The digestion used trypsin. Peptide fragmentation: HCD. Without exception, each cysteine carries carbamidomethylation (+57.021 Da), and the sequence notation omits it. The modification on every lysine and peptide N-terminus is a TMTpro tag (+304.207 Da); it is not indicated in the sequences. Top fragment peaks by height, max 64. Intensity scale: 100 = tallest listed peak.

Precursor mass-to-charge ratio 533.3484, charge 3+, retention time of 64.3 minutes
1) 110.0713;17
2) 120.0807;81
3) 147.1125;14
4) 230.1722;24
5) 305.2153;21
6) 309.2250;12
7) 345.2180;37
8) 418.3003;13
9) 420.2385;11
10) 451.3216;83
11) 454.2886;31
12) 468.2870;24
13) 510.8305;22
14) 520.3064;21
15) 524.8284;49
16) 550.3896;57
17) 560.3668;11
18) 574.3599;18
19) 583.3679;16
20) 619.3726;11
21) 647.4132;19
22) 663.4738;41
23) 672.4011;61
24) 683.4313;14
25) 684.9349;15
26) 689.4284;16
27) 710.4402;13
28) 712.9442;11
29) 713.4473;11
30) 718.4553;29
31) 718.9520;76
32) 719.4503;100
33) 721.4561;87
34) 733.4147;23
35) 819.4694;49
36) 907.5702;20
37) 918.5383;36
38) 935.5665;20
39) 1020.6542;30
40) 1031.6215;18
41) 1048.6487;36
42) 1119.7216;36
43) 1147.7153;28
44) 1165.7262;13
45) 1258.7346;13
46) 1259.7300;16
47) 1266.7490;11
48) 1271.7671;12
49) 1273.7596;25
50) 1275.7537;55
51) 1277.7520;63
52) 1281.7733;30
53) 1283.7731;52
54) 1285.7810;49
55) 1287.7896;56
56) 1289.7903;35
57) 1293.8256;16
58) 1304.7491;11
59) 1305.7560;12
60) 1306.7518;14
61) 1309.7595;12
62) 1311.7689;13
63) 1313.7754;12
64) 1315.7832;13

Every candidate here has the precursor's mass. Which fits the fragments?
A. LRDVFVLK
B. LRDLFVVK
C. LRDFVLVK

C
Count the b and y ions that match: 9 for A, 9 for B and 12 for C.

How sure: 0.99
Fragment matches: 451.3216 is y1+ +K, 550.3896 is y2+ +V, 663.4738 is y3+ +L, 418.3003 is b1+ +L, 689.4284 is b3+ +RD, 345.2180 is b3++, 935.5665 is b5+ +FV, 468.2870 is b5++, 1048.6487 is b6+ +L, 524.8284 is b6++, 1147.7153 is b7+ +V, 574.3599 is b7++, 672.4011 is b3-NH3+, 819.4694 is b4-NH3+, 918.5383 is b5-NH3+, 1031.6215 is b6-NH3+, 907.5702 is a5+, 1020.6542 is a6+, 1119.7216 is a7+, 120.0807 is imm(F), 305.2153 is whole tag